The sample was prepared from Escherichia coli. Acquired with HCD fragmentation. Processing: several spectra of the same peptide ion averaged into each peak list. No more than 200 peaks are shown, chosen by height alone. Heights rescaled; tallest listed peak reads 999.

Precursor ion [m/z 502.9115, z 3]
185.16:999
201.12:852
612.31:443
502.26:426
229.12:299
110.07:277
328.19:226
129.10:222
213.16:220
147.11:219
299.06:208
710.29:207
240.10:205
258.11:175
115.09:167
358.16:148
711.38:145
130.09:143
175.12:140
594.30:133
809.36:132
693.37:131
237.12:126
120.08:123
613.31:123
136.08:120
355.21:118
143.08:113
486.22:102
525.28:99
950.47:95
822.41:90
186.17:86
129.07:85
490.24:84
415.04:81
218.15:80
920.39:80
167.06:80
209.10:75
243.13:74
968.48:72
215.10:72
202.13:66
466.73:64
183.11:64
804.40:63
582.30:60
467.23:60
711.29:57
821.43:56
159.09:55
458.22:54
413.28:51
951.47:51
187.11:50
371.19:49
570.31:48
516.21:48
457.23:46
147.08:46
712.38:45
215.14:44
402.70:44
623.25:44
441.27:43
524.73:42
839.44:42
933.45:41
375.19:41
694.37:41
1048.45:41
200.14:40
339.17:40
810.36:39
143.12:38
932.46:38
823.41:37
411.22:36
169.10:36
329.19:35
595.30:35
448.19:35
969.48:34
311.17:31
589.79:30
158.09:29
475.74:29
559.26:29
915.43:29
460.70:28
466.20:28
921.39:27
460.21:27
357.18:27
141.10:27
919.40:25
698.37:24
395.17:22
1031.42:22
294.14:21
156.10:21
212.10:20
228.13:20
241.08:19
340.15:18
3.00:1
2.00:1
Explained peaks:
- y1 +K, 147.11
- y2 +A, 218.15
- y3 +H, 355.21
- y5 +S[Phospho]T, 623.25
- y6 +S, 710.29
- y7 +V, 809.36
- b2 +LV, 213.16
- b3 +D, 328.19
- b4 +I, 441.27
- b5 +E, 570.31
- b6 +Q, 698.37
- y1-H2O, 129.10
- y1-NH3, 130.09
- y2-H2O, 200.14
- y2-NH3, 201.12
- y5-H3PO4, 525.28
- y6-H3PO4, 612.31
- y7-H3PO4, 711.38
- y8-H3PO4, 839.44
- y8-H2O, 919.40
- y8-NH3, 920.39
- y8-H2O++, 460.21
- y8-NH3++, 460.70
- y9-H3PO4, 968.48
- y9-H2O, 1048.45
- y9-H2O++, 524.73
- a2, 185.16
- a4, 413.28
- int. VS-H2O, 169.10
- int. VS, 187.11
- int. HA, 209.10
- int. VD, 215.10
- int. IE-CO, 215.14
- int. QV, 228.13
- int. DI, 229.12
- int. EQ-H2O, 240.10
- int. IE, 243.13
- int. EQ, 258.11
- int. EQV-H2O, 339.17
- int. DIE-H2O, 340.15
- int. EQV, 357.18
- int. DIE, 358.16
- int. IEQ, 371.19
- int. VDIE, 457.23
- int. DIEQ, 486.22
- imm H, 110.07
- a2 isotope, 186.17
- y2-NH3 isotope, 202.13
- b3 isotope, 329.19
- y6-H3PO4 isotope, 613.31
- y6 isotope, 711.29
- y7-H3PO4 isotope, 712.38
- y7 isotope, 810.36
- y8-NH3 isotope, 921.39
- y9-H3PO4 isotope, 969.48
Best candidate: LVDIEQVSS[Phospho]THAK [likely, 65%] or LVDIEQVSST[Phospho]HAK [long shot, 30%]
The peaks do not settle the modification site.
Source protein: DNA-directed RNA polymerase subunit alpha (rpoA, P0A7Z4)
Species: Escherichia coli